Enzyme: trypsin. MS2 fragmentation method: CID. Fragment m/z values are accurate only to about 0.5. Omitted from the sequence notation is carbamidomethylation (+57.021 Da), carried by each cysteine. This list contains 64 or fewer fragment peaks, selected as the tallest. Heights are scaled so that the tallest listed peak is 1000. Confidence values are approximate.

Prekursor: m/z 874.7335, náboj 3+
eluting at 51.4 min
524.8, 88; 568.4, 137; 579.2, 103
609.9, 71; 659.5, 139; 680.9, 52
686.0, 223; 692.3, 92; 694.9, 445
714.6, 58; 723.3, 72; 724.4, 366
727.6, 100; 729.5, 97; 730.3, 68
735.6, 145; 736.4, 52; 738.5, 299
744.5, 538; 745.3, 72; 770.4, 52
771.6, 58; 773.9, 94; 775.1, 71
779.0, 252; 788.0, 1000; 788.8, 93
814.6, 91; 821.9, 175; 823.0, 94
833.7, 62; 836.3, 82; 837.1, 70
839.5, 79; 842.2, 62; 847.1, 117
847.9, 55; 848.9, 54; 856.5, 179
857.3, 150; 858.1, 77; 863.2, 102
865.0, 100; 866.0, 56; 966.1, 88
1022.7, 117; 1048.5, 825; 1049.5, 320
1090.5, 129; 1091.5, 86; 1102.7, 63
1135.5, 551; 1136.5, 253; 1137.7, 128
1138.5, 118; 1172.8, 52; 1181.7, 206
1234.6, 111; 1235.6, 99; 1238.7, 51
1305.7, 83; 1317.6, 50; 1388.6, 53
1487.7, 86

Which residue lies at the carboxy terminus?
Lysine, K.

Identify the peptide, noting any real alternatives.
CTLDGHGGYVSAVAVSPDGSLCASGGK, 99%

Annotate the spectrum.
524.8 y11^2, 568.4 y12^2, 579.2 y6, 609.9 b12^2, 659.5 b13^2, 686.0 b14-H2O^2, 692.3 y7, 694.9 b14^2, 723.3 b7-H2O, 729.5 y16-H2O^2, 738.5 y16^2, 744.5 b15^2, 770.4 a8, 779.0 b16-H2O^2, 788.0 b16^2, 836.3 y9 or b17^2, 966.1 b20^2, 1022.7 b21^2, 1048.5 y11, 1049.5 y11 13C, 1102.7 b22^2, 1135.5 y12, 1136.5 y12 13C, 1181.7 b24^2, 1234.6 y13, 1235.6 y13 13C, 1238.7 b26^2, 1305.7 y14, 1317.6 b13, 1388.6 b14, 1487.7 b15

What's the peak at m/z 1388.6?
That's b14 at m/z 1388.6, in other words the first 14 residues (CTLDGHGGYVSAVA), charge 1+.

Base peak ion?
The signal at m/z 788.0 is annotated b16^2: the first 16 residues (CTLDGHGGYVSAVAVS), charge 2+.